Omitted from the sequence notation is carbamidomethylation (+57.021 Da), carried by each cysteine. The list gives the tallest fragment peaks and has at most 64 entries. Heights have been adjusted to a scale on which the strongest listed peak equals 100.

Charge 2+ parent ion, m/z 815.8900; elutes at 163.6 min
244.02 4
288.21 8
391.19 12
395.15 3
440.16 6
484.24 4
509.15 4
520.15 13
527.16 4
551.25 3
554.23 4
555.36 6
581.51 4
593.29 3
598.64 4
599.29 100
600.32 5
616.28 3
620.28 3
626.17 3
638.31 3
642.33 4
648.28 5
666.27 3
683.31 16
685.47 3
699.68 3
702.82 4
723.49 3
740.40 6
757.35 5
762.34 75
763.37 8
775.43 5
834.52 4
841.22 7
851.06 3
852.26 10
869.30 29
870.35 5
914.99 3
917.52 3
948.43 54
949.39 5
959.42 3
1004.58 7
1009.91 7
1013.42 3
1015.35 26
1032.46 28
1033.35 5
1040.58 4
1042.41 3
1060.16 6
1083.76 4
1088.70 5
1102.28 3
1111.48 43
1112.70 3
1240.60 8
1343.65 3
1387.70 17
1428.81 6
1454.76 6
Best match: NEFEYWYPVDLR
Match confidence: very high
Modified residues: none
Elemental formula: C78H103N17O22
Theoretical neutral mass: 1629.7464 Da
Mass error: +11.7 ppm
Backbone bonds with an ion: 7 of 11
Neutral mass: 1629.765 Da
Order not shown by the fragments: N1-E2, P8-D10, L11-R12
Peak assignments:
599.29,y5
762.34,y6
948.43,y7
1111.48,y8
869.30,b6
1032.46,b7
1015.35,b7-17
1387.70,y10
683.31,b5
520.15,b4
391.19,b3
852.26,b6-17
763.37,y6 M+1
288.21,y2
1240.60,y9
600.32,y5 M+1
870.35,b6 M+1
1033.35,b7 M+1
949.39,y7 M+1
244.02,b2
484.24,y4-18
666.27,b5-17
1343.65,b10

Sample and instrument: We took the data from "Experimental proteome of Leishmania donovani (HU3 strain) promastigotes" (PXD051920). Taxon: Leishmania donovani. Recorded for this sample: strain: HU3; material: promastigote cells; time: mid-logarithmic growth phase; medium: RPMI with 10% fetal bovine serum and hemin. Peptides were produced with trypsin as the protease. Instrument used: LTQ Orbitrap Velos. Low-resolution MS/MS; allow 0.5 m/z on fragment masses.